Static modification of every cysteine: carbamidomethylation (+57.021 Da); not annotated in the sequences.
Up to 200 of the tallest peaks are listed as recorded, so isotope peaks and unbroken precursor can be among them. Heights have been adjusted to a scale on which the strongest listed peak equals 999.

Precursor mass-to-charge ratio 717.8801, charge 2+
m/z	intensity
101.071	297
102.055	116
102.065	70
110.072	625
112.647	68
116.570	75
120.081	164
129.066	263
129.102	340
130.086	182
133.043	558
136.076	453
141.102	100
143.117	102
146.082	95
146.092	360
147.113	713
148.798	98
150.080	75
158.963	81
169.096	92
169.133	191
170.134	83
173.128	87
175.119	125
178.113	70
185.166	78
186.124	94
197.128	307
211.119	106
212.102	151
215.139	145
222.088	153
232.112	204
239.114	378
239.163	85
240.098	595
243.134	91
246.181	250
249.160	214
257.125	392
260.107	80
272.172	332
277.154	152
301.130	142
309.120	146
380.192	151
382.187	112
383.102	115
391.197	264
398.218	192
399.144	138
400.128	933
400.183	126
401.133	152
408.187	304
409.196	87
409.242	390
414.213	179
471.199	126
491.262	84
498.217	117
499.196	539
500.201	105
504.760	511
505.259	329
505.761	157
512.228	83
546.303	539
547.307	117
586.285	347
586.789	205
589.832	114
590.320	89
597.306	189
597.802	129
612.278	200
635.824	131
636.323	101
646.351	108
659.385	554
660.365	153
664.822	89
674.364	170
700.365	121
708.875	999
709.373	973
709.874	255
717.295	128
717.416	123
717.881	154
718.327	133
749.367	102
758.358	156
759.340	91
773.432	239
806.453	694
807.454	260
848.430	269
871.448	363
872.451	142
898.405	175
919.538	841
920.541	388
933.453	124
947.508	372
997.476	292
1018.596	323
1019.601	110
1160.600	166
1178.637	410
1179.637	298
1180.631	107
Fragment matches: y1 +K = 147.113 | y2 +V = 246.181 | y3 +Y = 409.242 | y4 +H = 546.303 | y5 +L = 659.385 | y6 +F = 806.453 | y7 +L = 919.538 | y8 +V = 1018.596 | y9 +C = 1178.637 | b2 +QQ = 257.125 | y1-H2O = 129.102 | y1-NH3 = 130.086 | b2-H2O = 239.114 | b2-NH3 = 240.098 | b3-H2O = 399.144 | b3-NH3 = 400.128 | b4-H2O = 498.217 | b4-NH3 = 499.196 | b5-NH3 = 612.278 | b6-H2O = 758.358 | b6-NH3 = 759.340 | b7-H2O = 871.448 | b8-H2O 2+ = 504.760 | b9-H2O 2+ = 586.285 | b10-H2O 2+ = 635.824 | a1 = 101.071 | prec-H2O 2+ = 708.875 | prec 2+ = 717.881 | internal CV-CO = 232.112 | internal CV = 260.107 | internal HY = 301.130 | internal FLH = 398.218 | internal LHY = 414.213 | imm(H) = 110.072 | imm(F) = 120.081 | imm(C(cam)) = 133.043 | imm(Y) = 136.076 | b3-NH3 iso1 = 401.133 | b4-NH3 iso1 = 500.201 | b8-H2O 2+ iso1 = 505.259 | b8-H2O 2+ iso2 = 505.761 | y4 iso1 = 547.307 | b9-H2O 2+ iso1 = 586.789 | b10-H2O 2+ iso1 = 636.323 | prec-H2O 2+ iso1 = 709.373 | prec-H2O 2+ iso2 = 709.874 | y6 iso1 = 807.454 | b7-H2O iso1 = 872.451 | y7 iso1 = 920.541 | y8 iso1 = 1019.601 | y9 iso1 = 1179.637 | y9 iso2 = 1180.631
Interpretation: QQCVLFLHYVK 99%
Mods: only the fixed ones
Theoretical neutral mass: 1433.7489 Da
Protein: Protein MMS22-like (MMS22L, Q6ZRQ5)
Residues: 128-138

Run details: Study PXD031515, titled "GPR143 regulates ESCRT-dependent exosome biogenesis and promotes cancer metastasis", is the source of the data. Sample source (organism): Homo sapiens. Mass spectrometer: Q Exactive.